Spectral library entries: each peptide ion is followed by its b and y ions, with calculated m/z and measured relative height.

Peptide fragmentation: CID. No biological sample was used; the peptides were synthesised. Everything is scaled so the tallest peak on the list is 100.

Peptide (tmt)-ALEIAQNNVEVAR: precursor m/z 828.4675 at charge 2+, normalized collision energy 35
mz[543.334] = 100 "b(3)"
mz[1000.517] = 78 "y(9)"
mz[1113.601] = 61 "y(10)"
mz[656.418] = 59 "b(4)"
mz[1242.644] = 36 "y(11)"
mz[1355.728] = 33 "y(12)"
mz[929.480] = 29 "y(8)"
mz[414.291] = 27 "b(2)"
mz[855.514] = 23 "b(6)"
mz[301.207] = 22 "b(1)"
mz[1311.711] = 22 "b(10)"
mz[801.421] = 21 "y(7)"
mz[1481.816] = 16 "b(12)"
mz[1182.668] = 15 "b(9)"
mz[345.224] = 14 "y(3)"
mz[1083.600] = 12 "b(8)"
mz[969.557] = 11 "b(7)"
mz[687.378] = 10 "y(6)"
mz[1410.779] = 9 "b(11)"
mz[474.267] = 7 "y(4)"
mz[573.336] = 6 "y(5)"
mz[246.156] = 2 "y(2)"
mz[401.214] = 2 "y(7)^2+"

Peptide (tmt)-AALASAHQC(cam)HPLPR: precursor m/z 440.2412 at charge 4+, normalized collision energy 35
mz[482.309] = 100 "y(4)"
mz[638.825] = 97 "b(10)^2+"
mz[522.761] = 95 "y(8)^2+"
mz[426.250] = 94 "b(7)^2+"
mz[425.212] = 88 "y(11)^3+"
mz[241.658] = 77 "y(4)^2+"
mz[601.796] = 71 "y(10)^2+"
mz[272.172] = 55 "y(2)"
mz[348.843] = 53 "y(8)^3+"
mz[485.328] = 53 "b(3)"
mz[401.533] = 50 "y(10)^3+"
mz[372.244] = 39 "b(2)"
mz[556.366] = 39 "b(4)"
mz[558.280] = 39 "y(9)^2+"
mz[486.586] = 32 "y(13)^3+"
mz[570.295] = 32 "b(9)^2+"
mz[637.315] = 29 "y(11)^2+"
mz[490.280] = 27 "b(8)^2+"
mz[496.264] = 20 "b(12)^3+"
mz[390.203] = 15 "y(6)^2+"
mz[385.256] = 14 "y(3)"
mz[454.232] = 12 "y(7)^2+"
mz[643.398] = 12 "b(5)"
mz[714.435] = 12 "b(6)"
mz[175.119] = 11 "y(1)"
mz[462.907] = 11 "y(12)^3+"
mz[528.615] = 11 "b(13)^3+"
mz[619.367] = 9 "y(5)"
mz[458.570] = 6 "b(11)^3+"
mz[301.207] = 5 "b(1)"
mz[303.157] = 5 "y(7)^3+"
mz[310.187] = 5 "y(5)^2+"
mz[693.857] = 3 "y(12)^2+"
mz[729.375] = 3 "y(13)^2+"
mz[743.893] = 3 "b(12)^2+"
mz[779.398] = 3 "y(6)"
mz[907.457] = 2 "y(7)"

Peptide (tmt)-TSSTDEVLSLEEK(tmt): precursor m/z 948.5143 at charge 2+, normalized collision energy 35
mz[721.357] = 100 "b(5)"
mz[1175.672] = 73 "y(8)"
mz[645.853] = 67 "y(9)^2+"
mz[850.399] = 58 "b(6)"
mz[834.477] = 52 "y(5)"
mz[505.318] = 38 "y(2)"
mz[1062.552] = 38 "b(8)"
mz[1391.747] = 35 "y(10)"
mz[376.276] = 27 "y(1)"
mz[634.361] = 25 "y(3)"
mz[747.445] = 22 "y(4)"
mz[1046.630] = 22 "y(7)"
mz[1520.753] = 18 "b(12)"
mz[1565.811] = 15 "y(12)"
mz[1149.584] = 12 "b(9)"
mz[1290.699] = 10 "y(9)"
mz[1478.779] = 10 "y(11)"
mz[331.218] = 8 "b(1)"
mz[418.250] = 5 "b(2)"
mz[606.330] = 5 "b(4)"
mz[949.468] = 5 "b(7)"
mz[1262.668] = 5 "b(10)"

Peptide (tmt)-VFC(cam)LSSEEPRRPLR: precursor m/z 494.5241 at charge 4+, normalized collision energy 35
mz[613.834] = 100 "y(10)^2+"
mz[265.508] = 67 "y(6)^3+"
mz[570.318] = 63 "y(9)^2+"
mz[636.338] = 45 "b(3)"
mz[670.376] = 44 "y(11)^2+"
mz[409.558] = 41 "y(10)^3+"
mz[476.307] = 40 "b(2)"
mz[329.239] = 24 "b(1)"
mz[530.947] = 23 "b(11)^3+"
mz[526.802] = 15 "y(8)^2+"
mz[397.759] = 13 "y(6)^2+"
mz[447.253] = 13 "y(11)^3+"
mz[380.548] = 10 "y(9)^3+"
mz[749.422] = 10 "b(4)"
mz[750.391] = 9 "y(12)^2+"
mz[385.256] = 8 "y(3)"
mz[462.280] = 8 "y(7)^2+"
mz[500.596] = 8 "y(12)^3+"
mz[549.619] = 8 "y(13)^3+"
mz[600.992] = 6 "b(13)^3+"
mz[1181.571] = 5 "b(8)"
mz[175.119] = 4 "y(1)"
mz[541.357] = 4 "y(4)"
mz[271.182] = 3 "y(4)^2+"
mz[563.298] = 3 "b(12)^3+"
mz[1052.596] = 3 "y(8)"
mz[288.203] = 2 "y(2)"
mz[823.925] = 2 "y(13)^2+"
mz[717.866] = 1 "b(10)^2+"
mz[836.454] = 1 "b(5)"

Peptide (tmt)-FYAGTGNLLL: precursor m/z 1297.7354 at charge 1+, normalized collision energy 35
mz[1166.641] = 100 "b(9)"
mz[1053.557] = 71 "b(8)"
mz[940.473] = 37 "b(7)"
mz[611.339] = 14 "b(3)"
mz[540.302] = 10 "b(2)"
mz[769.408] = 10 "b(5)"
mz[668.361] = 8 "b(4)"
mz[826.430] = 6 "b(6)"
mz[377.239] = 2 "b(1)"
mz[921.504] = 2 "y(9)"
mz[758.441] = 1 "y(8)"

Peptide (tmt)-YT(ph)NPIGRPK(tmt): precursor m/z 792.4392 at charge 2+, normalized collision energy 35
mz[1010.631] = 100 "y(7)"
mz[896.588] = 60 "y(6)"
mz[473.328] = 25 "y(2)"
mz[1111.550] = 19 "b(7)"
mz[686.451] = 14 "y(4)"
mz[574.248] = 11 "b(2)"
mz[688.290] = 10 "b(3)"
mz[629.430] = 9 "y(3)"
mz[393.234] = 8 "b(1)"
mz[898.427] = 6 "b(5)"
mz[376.276] = 5 "y(1)"
mz[505.819] = 5 "y(7)^2+"
mz[955.449] = 3 "b(6)"
mz[1208.603] = 3 "b(8)"
mz[448.798] = 2 "y(6)^2+"
mz[556.279] = 2 "b(7)^2+"
mz[799.535] = 2 "y(5)"
mz[604.805] = 1 "b(8)^2+"
mz[1191.645] = 1 "y(8)"

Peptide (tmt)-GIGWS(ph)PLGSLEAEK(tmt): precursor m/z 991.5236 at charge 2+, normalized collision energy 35
mz[1172.672] = 100 "y(9)"
mz[962.536] = 32 "y(7)"
mz[376.276] = 22 "y(1)"
mz[905.514] = 20 "y(6)"
mz[576.355] = 15 "y(3)"
mz[643.377] = 10 "b(4)"
mz[705.398] = 10 "y(4)"
mz[1020.512] = 10 "b(7)"
mz[457.297] = 9 "b(3)"
mz[818.482] = 9 "y(5)"
mz[848.431] = 8 "y(13)^2+"
mz[1077.533] = 8 "b(8)"
mz[400.276] = 6 "b(2)"
mz[1606.772] = 6 "b(13)"
mz[505.318] = 5 "y(2)"
mz[810.375] = 5 "b(5)"
mz[907.428] = 5 "b(6)"
mz[1406.692] = 5 "b(11)"
mz[763.379] = 4 "y(11)^2+"
mz[791.889] = 4 "y(12)^2+"
mz[1075.620] = 3 "y(8)"
mz[1339.671] = 3 "y(10)"
mz[1525.750] = 3 "y(11)"
mz[1582.772] = 3 "y(12)"
mz[287.192] = 2 "b(1)"
mz[1477.729] = 2 "b(12)"
mz[586.840] = 1 "y(9)^2+"
mz[670.339] = 1 "y(10)^2+"
mz[1164.565] = 1 "b(9)"
mz[1277.649] = 1 "b(10)"
mz[1695.856] = 1 "y(13)"

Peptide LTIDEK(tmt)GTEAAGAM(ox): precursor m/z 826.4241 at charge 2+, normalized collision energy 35
mz[1358.736] = 100 "b(11)"
mz[743.901] = 99 "b(13)^2+"
mz[1287.699] = 73 "b(10)"
mz[1216.662] = 68 "b(9)"
mz[929.551] = 60 "b(6)"
mz[708.383] = 47 "b(12)^2+"
mz[679.872] = 32 "b(11)^2+"
mz[769.882] = 29 "y(13)^2+"
mz[1087.620] = 28 "b(8)"
mz[365.149] = 27 "y(4)"
mz[719.358] = 27 "y(12)^2+"
mz[723.298] = 27 "y(8)"
mz[294.112] = 24 "y(3)"
mz[436.186] = 23 "y(5)"
mz[1415.758] = 20 "b(12)"
mz[1080.556] = 17 "y(9)"
mz[644.353] = 16 "b(10)^2+"
mz[662.816] = 15 "y(11)^2+"
mz[986.572] = 15 "b(7)"
mz[1486.795] = 15 "b(13)"
mz[666.276] = 13 "y(7)"
mz[565.229] = 11 "y(6)"
mz[1209.598] = 11 "y(10)"
mz[540.781] = 9 "y(9)^2+"
mz[605.303] = 9 "y(10)^2+"
mz[443.250] = 8 "b(4)"
mz[572.293] = 8 "b(5)"
mz[544.313] = 7 "b(8)^2+"
mz[608.835] = 7 "b(9)^2+"
mz[1324.625] = 7 "y(11)"
mz[237.090] = 4 "y(2)"
mz[493.790] = 1 "b(7)^2+"
mz[1437.709] = 1 "y(12)"

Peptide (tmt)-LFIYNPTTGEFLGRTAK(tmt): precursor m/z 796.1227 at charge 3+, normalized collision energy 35
mz[1022.557] = 100 "y(16)^2+"
mz[892.481] = 77 "y(14)^2+"
mz[753.927] = 52 "y(12)^2+"
mz[949.023] = 48 "y(15)^2+"
mz[880.513] = 43 "b(5)"
mz[490.323] = 36 "b(2)"
mz[603.407] = 36 "b(3)"
mz[705.401] = 32 "y(11)^2+"
mz[1078.613] = 31 "b(7)"
mz[766.470] = 28 "b(4)"
mz[810.949] = 28 "y(13)^2+"
mz[511.321] = 25 "y(7)^2+"
mz[343.254] = 22 "b(1)"
mz[376.276] = 22 "y(1)"
mz[604.353] = 18 "y(9)^2+"
mz[548.361] = 15 "y(3)"
mz[761.483] = 15 "y(5)"
mz[447.313] = 10 "y(2)"
mz[1021.636] = 10 "y(7)"
mz[575.843] = 9 "y(8)^2+"
mz[654.877] = 9 "y(10)^2+"
mz[1506.848] = 9 "y(12)"
mz[1006.046] = 8 "b(16)^2+"
mz[920.004] = 7 "b(14)^2+"
mz[970.528] = 7 "b(15)^2+"
mz[1207.700] = 7 "y(9)"
mz[1365.725] = 7 "b(10)"
mz[704.462] = 6 "y(4)"
mz[874.567] = 6 "y(6)"
mz[977.566] = 3 "b(6)"
mz[1150.678] = 3 "y(8)"
mz[1308.747] = 3 "y(10)"
mz[1179.661] = 2 "b(8)"
mz[1409.795] = 2 "y(11)"
mz[1620.891] = 2 "y(13)"
mz[381.245] = 1 "y(5)^2+"
mz[437.787] = 1 "y(6)^2+"
mz[1236.683] = 1 "b(9)"
mz[1512.794] = 1 "b(11)"
mz[1783.954] = 1 "y(14)"
mz[1897.038] = 1 "y(15)"

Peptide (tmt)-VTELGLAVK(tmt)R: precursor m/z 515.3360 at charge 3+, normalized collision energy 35
mz[685.445] = 100 "b(9)^2+"
mz[493.340] = 75 "y(7)^2+"
mz[608.385] = 54 "y(9)^2+"
mz[559.329] = 51 "b(3)"
mz[729.434] = 44 "b(5)"
mz[329.239] = 15 "b(1)"
mz[672.413] = 14 "b(4)"
mz[175.119] = 12 "y(1)"
mz[842.518] = 11 "b(6)"
mz[913.556] = 11 "b(7)"
mz[557.861] = 10 "y(8)^2+"
mz[872.588] = 10 "y(6)"
mz[702.482] = 8 "y(4)"
mz[351.745] = 7 "y(4)^2+"
mz[430.286] = 7 "b(2)"
mz[436.798] = 7 "y(6)^2+"
mz[408.287] = 6 "y(5)^2+"
mz[532.377] = 6 "y(2)"
mz[631.445] = 6 "y(3)"
mz[1012.624] = 4 "b(8)"
mz[316.226] = 3 "y(3)^2+"
mz[815.566] = 3 "y(5)"
mz[985.672] = 3 "y(7)"
mz[1215.762] = 3 "y(9)"

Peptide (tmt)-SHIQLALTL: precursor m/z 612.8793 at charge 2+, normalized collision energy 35
mz[440.266] = 100 "b(6)^2+"
mz[547.332] = 60 "b(8)^2+"
mz[496.808] = 38 "b(7)^2+"
mz[404.748] = 27 "b(5)^2+"
mz[348.206] = 10 "b(4)^2+"
mz[879.525] = 10 "b(6)"
mz[567.345] = 6 "b(3)"
mz[808.488] = 6 "b(5)"
mz[992.609] = 6 "b(7)"
mz[695.404] = 5 "b(4)"
mz[233.150] = 3 "y(2)"
mz[454.261] = 3 "b(2)"
mz[454.782] = 3 "y(8)^2+"
mz[346.234] = 2 "y(3)"
mz[530.355] = 2 "y(5)"
mz[417.271] = 1 "y(4)"
mz[658.413] = 1 "y(6)"

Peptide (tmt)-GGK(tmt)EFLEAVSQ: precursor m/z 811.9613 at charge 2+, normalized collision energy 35
mz[646.341] = 100 "y(6)"
mz[695.411] = 92 "b(9)^2+"
mz[610.358] = 57 "b(7)^2+"
mz[738.927] = 34 "b(10)^2+"
mz[545.837] = 11 "b(6)^2+"
mz[489.295] = 5 "b(5)^2+"
mz[1090.666] = 4 "b(6)"
mz[1219.709] = 4 "b(7)"
mz[1290.746] = 4 "b(8)"
mz[1389.814] = 4 "b(9)"
mz[977.582] = 3 "b(5)"
mz[793.409] = 2 "y(7)"
mz[830.514] = 2 "b(4)"
mz[701.471] = 1 "b(3)"